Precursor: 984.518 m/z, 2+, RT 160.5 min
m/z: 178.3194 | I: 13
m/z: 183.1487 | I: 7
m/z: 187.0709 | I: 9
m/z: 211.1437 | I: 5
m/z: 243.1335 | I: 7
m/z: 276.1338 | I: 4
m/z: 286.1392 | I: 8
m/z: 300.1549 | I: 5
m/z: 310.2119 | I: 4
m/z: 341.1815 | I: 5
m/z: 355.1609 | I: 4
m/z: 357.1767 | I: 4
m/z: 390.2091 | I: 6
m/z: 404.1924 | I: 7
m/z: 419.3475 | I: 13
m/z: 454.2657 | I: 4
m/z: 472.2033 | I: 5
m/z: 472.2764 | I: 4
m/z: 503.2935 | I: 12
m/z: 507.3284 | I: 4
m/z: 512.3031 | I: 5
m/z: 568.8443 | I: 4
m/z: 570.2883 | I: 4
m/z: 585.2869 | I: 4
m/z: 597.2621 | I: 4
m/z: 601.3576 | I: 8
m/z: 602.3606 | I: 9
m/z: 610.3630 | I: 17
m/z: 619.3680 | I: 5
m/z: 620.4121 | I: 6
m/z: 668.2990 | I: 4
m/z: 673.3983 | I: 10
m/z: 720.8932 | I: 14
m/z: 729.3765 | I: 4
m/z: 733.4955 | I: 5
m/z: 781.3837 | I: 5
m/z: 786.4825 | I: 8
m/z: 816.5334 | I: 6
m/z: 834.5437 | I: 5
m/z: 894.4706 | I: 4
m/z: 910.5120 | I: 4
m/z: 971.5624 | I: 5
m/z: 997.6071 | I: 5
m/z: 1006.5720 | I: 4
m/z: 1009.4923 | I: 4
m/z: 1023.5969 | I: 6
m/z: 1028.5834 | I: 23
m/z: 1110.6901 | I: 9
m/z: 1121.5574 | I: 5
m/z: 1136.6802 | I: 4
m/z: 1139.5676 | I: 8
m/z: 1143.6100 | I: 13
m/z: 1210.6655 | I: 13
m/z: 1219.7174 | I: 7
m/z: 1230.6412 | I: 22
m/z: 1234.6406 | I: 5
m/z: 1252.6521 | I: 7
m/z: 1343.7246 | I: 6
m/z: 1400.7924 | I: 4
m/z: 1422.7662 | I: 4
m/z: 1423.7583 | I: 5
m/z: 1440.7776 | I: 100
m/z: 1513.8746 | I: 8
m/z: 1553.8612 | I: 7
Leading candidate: ISIGTPEQNQALIDGLGEL
Estimated confidence: low
Next best: n/a
Neutral mass: 1967.021 Da
What each peak is:
m/z: 178.3194 | I: 13 <?>
m/z: 183.1487 | I: 7 <?>
m/z: 187.0709 | I: 9 <?>
m/z: 211.1437 | I: 5 <?>
m/z: 243.1335 | I: 7 <y2-H2O+>
m/z: 276.1338 | I: 4 <?>
m/z: 286.1392 | I: 8 <?>
m/z: 300.1549 | I: 5 <y3-H2O+>
m/z: 310.2119 | I: 4 <?>
m/z: 341.1815 | I: 5 <?>
m/z: 355.1609 | I: 4 <?>
m/z: 357.1767 | I: 4 <?>
m/z: 390.2091 | I: 6 <?>
m/z: 404.1924 | I: 7 <?>
m/z: 419.3475 | I: 13 <?>
m/z: 454.2657 | I: 4 <b5-H2O+>
m/z: 472.2033 | I: 5 <?>
m/z: 472.2764 | I: 4 <b5+>
m/z: 503.2935 | I: 12 <?>
m/z: 507.3284 | I: 4 <?>
m/z: 512.3031 | I: 5 <?>
m/z: 568.8443 | I: 4 <?>
m/z: 570.2883 | I: 4 <?>
m/z: 585.2869 | I: 4 <y6-H2O+>
m/z: 597.2621 | I: 4 <?>
m/z: 601.3576 | I: 8 <?>
m/z: 602.3606 | I: 9 <?>
m/z: 610.3630 | I: 17 <?>
m/z: 619.3680 | I: 5 <?>
m/z: 620.4121 | I: 6 <?>
m/z: 668.2990 | I: 4 <?>
m/z: 673.3983 | I: 10 <?>
m/z: 720.8932 | I: 14 <?>
m/z: 729.3765 | I: 4 <?>
m/z: 733.4955 | I: 5 <?>
m/z: 781.3837 | I: 5 <?>
m/z: 786.4825 | I: 8 <?>
m/z: 816.5334 | I: 6 <?>
m/z: 834.5437 | I: 5 <?>
m/z: 894.4706 | I: 4 <?>
m/z: 910.5120 | I: 4 <?>
m/z: 971.5624 | I: 5 <?>
m/z: 997.6071 | I: 5 <?>
m/z: 1006.5720 | I: 4 <?>
m/z: 1009.4923 | I: 4 <?>
m/z: 1023.5969 | I: 6 <?>
m/z: 1028.5834 | I: 23 <?>
m/z: 1110.6901 | I: 9 <?>
m/z: 1121.5574 | I: 5 <b11-H2O+>
m/z: 1136.6802 | I: 4 <?>
m/z: 1139.5676 | I: 8 <b11+>
m/z: 1143.6100 | I: 13 <?>
m/z: 1210.6655 | I: 13 <?>
m/z: 1219.7174 | I: 7 <?>
m/z: 1230.6412 | I: 22 <?>
m/z: 1234.6406 | I: 5 <b12-H2O+>
m/z: 1252.6521 | I: 7 <b12+>
m/z: 1343.7246 | I: 6 <?>
m/z: 1400.7924 | I: 4 <?>
m/z: 1422.7662 | I: 4 <?>
m/z: 1423.7583 | I: 5 <?>
m/z: 1440.7776 | I: 100 <?>
m/z: 1513.8746 | I: 8 <?>
m/z: 1553.8612 | I: 7 <?>

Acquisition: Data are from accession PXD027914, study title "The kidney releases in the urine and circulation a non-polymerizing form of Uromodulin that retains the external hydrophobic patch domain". Sample details: organism: Homo sapiens; method: Orbitrap Fusion Lumos, trypsin digest, EThcD. enzyme=trypsin. Fragmented by HCD.